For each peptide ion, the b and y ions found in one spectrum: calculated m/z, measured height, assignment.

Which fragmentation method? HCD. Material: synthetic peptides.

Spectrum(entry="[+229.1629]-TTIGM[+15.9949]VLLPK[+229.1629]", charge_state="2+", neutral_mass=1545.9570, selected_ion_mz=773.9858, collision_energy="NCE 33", mz=[331.218, 376.276, 432.266, 473.328, 545.350, 586.413, 602.371, 699.497, 749.406, 798.565, 848.475, 961.559, 1002.622, 1074.643], rel=[1136, 682, 1363, 9999, 1590, 1590, 909, 1136, 682, 454, 682, 909, 227, 1363], ann=["b1", "y1", "b2", "y2", "b3", "y3", "b4", "y4", "b5", "y5", "b6", "b7", "y7", "b8"])

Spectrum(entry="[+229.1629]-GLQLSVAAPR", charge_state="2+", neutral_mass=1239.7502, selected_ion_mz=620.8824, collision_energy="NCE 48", mz=[175.119, 272.172, 287.192, 343.209, 400.276, 414.246, 513.314, 528.334, 600.346, 641.418, 713.430, 728.450, 827.519, 841.489, 898.556, 954.573, 969.593], rel=[4043, 4467, 6064, 1277, 5746, 1595, 745, 9999, 1064, 4362, 851, 6381, 1383, 532, 958, 213, 106], ann=["y1", "y2", "b1", "y3", "b2", "y4", "y5", "b3", "y6", "b4", "y7", "b5", "b6", "y8", "b7", "y9", "b8"])

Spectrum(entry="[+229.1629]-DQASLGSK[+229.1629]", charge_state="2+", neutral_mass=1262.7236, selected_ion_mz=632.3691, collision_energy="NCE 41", mz=[345.197, 376.276, 463.308, 473.256, 520.329, 544.293, 631.325, 633.413, 720.445, 744.409, 791.482, 801.430, 919.541], rel=[9999, 4699, 2300, 7402, 7499, 5097, 6298, 2700, 3899, 4399, 2800, 2400, 2800], ann=["b1", "y1", "y2", "b2", "y3", "b3", "b4", "y4", "y5", "b5", "y6", "b6", "y7"])

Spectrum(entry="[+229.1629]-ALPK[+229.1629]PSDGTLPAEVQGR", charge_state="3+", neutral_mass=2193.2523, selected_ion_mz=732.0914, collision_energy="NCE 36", mz=[175.119, 232.140, 301.207, 360.199, 378.704, 414.291, 434.805, 459.267, 483.331, 511.344, 526.847, 584.361, 588.310, 612.871, 659.347, 663.395, 719.937, 756.400, 768.464, 803.982, 842.465, 868.503, 869.484, 890.991, 918.038, 947.533, 970.532, 982.067, 1010.578, 1027.553, 1142.580, 1229.612, 1326.665, 1438.867, 1683.923], rel=[1999, 700, 6601, 600, 500, 7099, 4499, 2800, 200, 200, 700, 9999, 600, 900, 700, 4199, 4699, 6098, 300, 1300, 700, 2800, 2199, 7001, 600, 1999, 500, 200, 1800, 8998, 800, 500, 5200, 300, 100], ann=["y1", "y2", "b1", "y3", "y7²⁺", "b2", "b4²⁺", "y4", "b5²⁺", "b3", "b6²⁺", "b7²⁺", "y5", "b8²⁺", "y6", "b9²⁺", "b10²⁺", "y7", "b11²⁺", "b12²⁺", "y14²⁺", "b13²⁺", "y8", "y15²⁺", "b14²⁺", "y16²⁺", "y9", "b15²⁺", "b16²⁺", "y10", "y11", "y12", "y13", "b10", "y14"])

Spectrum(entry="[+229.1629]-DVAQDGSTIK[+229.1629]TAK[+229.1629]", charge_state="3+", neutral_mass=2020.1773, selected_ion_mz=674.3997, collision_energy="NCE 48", mz=[345.197, 376.276, 444.266, 447.313, 453.313, 509.855, 515.303, 548.361, 632.405, 643.361, 758.388, 815.410, 902.442, 905.618, 1003.489], rel=[9999, 1800, 2900, 1100, 200, 100, 1899, 1300, 200, 700, 1100, 300, 300, 100, 200], ann=["b1", "y1", "b2", "y2", "y4²⁺", "y5²⁺", "b3", "y3", "y8²⁺", "b4", "b5", "b6", "b7", "y4", "b8"])